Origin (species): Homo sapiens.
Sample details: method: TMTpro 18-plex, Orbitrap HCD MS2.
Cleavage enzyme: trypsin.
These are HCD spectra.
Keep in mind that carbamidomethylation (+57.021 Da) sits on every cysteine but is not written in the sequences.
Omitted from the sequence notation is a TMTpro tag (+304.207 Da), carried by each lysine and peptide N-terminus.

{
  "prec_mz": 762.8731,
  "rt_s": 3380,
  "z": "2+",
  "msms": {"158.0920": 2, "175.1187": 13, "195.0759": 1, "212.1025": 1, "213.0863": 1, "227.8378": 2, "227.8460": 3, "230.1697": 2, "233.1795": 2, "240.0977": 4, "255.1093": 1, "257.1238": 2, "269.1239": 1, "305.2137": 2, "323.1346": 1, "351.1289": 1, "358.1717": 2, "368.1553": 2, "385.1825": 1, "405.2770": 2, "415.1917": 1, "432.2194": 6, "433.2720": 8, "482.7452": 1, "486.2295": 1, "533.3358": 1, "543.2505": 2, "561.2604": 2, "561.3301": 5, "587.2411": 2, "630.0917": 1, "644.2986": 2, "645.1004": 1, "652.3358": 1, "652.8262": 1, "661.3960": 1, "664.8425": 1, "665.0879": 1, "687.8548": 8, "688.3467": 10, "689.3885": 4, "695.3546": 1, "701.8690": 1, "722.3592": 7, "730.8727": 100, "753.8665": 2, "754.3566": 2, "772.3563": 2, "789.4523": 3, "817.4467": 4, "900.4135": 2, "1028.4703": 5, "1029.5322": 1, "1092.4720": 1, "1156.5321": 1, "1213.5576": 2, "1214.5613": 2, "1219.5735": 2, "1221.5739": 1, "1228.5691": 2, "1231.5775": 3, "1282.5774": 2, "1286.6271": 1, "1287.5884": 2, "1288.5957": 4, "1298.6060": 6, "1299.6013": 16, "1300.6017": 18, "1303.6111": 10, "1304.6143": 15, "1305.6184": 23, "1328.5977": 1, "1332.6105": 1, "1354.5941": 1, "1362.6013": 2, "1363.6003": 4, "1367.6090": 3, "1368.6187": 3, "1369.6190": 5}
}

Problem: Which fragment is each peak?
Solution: 175.12 (y1 +R), 432.22 (y3 +QE), 561.26 (y4 +E), 1092.47 (y8), 433.27 (b1 +Q), 561.33 (b2 +Q), 689.39 (b3 +Q), 817.45 (b4 +Q), 1221.57 (b7 +M(ox)EQ), 158.09 (y1-NH3), 415.19 (y3-NH3), 543.25 (y4-H2O), 644.30 (y5-CH4SO), 772.36 (y6-CH4SO), 900.41 (y7-CH4SO), 1028.47 (y8-CH4SO), 1029.53 (b6-CH4SO), 1286.63 (b8-CH4SO), 1332.61 (b8-H2O), 405.28 (a1), 533.34 (a2), 661.40 (a3), 789.45 (a4), 730.87 (prec-CH4SO^2), 753.87 (prec-H2O^2), 754.36 (prec-NH3^2), 305.21 (intact tag)

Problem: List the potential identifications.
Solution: QQQQM(ox)EQER (confidence 99%)